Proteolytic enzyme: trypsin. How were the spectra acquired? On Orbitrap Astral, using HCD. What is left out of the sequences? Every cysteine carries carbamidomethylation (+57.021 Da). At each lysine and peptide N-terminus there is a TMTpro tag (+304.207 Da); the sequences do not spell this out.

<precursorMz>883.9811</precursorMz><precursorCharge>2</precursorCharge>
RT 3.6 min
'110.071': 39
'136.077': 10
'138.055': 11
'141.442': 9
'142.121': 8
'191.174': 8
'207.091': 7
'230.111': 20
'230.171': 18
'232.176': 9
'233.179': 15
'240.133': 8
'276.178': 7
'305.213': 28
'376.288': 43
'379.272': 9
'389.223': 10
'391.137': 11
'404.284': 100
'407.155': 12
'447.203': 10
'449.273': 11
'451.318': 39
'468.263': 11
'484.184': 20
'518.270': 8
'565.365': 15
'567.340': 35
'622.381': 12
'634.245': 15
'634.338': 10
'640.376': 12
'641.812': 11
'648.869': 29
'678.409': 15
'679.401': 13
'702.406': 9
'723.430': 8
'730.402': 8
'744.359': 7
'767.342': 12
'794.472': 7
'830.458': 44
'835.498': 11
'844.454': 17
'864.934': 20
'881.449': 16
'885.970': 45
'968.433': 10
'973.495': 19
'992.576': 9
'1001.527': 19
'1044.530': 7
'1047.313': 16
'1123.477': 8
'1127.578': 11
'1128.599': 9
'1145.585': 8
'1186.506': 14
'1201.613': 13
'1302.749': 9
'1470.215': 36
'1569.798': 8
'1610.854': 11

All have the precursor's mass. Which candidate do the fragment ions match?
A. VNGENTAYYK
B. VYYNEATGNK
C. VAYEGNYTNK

Answer: B, VYYNEATGNK. Count the b and y ions that match: 2 for A, 12 for B and 3 for C.

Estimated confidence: 99%
Marked peaks:
immonium Y	136.08
intact tag	305.21
a1	376.29
y5-NH3++	389.22
b1	404.28
internal-YNE	407.16
y1	451.32
y2	565.37
b2	567.34
y3	622.38
a3	702.41
y4	723.43
b3	730.40
y5	794.47
b4	844.45
b5	973.50
b6	1044.53
b7-H2O	1127.58
b7	1145.59